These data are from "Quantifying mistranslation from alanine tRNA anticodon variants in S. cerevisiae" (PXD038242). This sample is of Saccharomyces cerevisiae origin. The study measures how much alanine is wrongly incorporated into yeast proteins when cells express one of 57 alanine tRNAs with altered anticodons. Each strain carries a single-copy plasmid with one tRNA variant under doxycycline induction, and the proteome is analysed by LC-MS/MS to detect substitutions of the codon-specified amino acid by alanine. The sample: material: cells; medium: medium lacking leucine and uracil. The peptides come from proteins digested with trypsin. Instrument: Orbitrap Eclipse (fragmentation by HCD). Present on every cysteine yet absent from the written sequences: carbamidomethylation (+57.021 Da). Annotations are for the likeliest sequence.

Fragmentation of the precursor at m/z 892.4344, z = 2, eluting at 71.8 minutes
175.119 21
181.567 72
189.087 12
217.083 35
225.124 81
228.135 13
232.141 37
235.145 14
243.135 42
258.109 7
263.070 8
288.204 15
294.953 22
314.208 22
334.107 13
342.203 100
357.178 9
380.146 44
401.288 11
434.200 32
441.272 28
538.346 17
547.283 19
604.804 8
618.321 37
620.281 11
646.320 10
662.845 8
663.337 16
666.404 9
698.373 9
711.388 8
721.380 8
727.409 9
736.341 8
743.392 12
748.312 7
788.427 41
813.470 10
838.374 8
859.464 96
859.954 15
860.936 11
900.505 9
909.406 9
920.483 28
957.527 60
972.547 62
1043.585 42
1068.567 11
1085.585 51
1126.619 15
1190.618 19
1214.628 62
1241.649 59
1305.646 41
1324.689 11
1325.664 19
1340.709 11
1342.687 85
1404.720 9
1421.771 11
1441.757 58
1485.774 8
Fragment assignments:
mz,ion
859.464,y8
972.547,y9
1241.649,y12-CH4SO
380.146,b3
1043.585,y10
788.427,y7
1305.646,y12
618.321,y6
232.141,y2
217.083,b2
434.200,y4
175.119,y1
1190.618,y11
547.283,y5
1126.619,y11-CH4SO
334.107,internal DM[+15.9949]A
189.087,a2
1404.720,y13
748.312,b7-CH4SO
Potential peptides:
- SEYVDM[+15.9949]AIAK[+42.0106]ALSDGR - 99%
PTMs: oxidation on M6 and acetylation on K10 | Molecular formula: C75H122N20O28S | Calculated monoisotopic mass: 1782.8458 Da | Explained intensity: 38% | Bond coverage: 13 of 15 | Organism: Saccharomyces cerevisiae | Neutral mass: 1782.854 Da